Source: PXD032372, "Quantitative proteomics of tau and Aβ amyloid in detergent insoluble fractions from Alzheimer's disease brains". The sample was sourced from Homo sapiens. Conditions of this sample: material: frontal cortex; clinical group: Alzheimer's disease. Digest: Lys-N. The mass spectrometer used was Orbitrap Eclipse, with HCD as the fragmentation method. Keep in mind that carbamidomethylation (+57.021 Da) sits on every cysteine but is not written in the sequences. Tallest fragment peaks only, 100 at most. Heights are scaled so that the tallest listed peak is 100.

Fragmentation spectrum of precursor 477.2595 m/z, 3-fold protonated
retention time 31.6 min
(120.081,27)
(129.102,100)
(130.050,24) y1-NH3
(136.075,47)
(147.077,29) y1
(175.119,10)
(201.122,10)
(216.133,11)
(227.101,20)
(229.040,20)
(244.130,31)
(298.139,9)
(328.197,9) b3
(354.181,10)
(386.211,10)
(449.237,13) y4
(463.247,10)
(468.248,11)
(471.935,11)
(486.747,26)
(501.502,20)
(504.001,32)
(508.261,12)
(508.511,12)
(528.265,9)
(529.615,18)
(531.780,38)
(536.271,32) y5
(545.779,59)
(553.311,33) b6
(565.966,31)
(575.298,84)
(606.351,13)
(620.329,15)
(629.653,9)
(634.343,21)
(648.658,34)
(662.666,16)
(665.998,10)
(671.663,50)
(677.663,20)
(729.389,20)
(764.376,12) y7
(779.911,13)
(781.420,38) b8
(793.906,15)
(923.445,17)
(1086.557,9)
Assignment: KAQGPAIDLSSSKQ, 99%
Mods: none; Share of listed intensity explained: 17%; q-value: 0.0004; Observed mass: 1428.757 Da